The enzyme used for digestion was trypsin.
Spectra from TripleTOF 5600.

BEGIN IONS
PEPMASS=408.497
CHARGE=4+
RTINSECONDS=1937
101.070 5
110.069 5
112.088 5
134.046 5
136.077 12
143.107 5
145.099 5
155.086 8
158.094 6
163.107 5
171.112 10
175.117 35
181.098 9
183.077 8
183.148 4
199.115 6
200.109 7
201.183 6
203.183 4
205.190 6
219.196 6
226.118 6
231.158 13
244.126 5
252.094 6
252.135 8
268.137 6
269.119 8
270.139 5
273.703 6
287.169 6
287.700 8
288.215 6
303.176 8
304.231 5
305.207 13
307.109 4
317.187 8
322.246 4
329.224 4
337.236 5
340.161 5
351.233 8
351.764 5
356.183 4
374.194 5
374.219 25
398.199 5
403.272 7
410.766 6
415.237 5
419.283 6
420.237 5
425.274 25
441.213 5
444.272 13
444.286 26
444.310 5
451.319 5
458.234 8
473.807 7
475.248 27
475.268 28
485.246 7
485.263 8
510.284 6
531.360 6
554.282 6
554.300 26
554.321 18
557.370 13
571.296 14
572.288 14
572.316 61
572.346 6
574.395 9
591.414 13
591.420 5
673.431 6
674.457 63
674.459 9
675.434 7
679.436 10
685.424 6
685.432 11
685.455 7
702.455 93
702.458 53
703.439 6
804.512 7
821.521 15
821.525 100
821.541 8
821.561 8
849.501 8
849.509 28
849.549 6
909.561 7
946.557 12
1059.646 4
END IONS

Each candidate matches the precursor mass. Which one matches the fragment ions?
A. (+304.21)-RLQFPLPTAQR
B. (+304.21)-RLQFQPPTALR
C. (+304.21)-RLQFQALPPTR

Option A, (+304.21)-RLQFPLPTAQR. b and y ions with a match: 12 for A, 7 for B and 7 for C.

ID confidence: 0.99
Annotated peaks:
175.117,y1
303.176,y2
374.219,y3
475.268,y4
572.316,y5
231.158,b1++
574.395,b2
287.700,b2++
702.455,b3
849.509,b4
425.274,b4++
946.557,b5
1059.646,b6
158.094,y1-NH3
458.234,y4-NH3
554.300,y5-H2O
557.370,b2-NH3
685.432,b3-NH3
674.459,a3
821.525,a4
398.199,internal PTAQ
101.070,Q immonium
112.088,R-NH3 immonium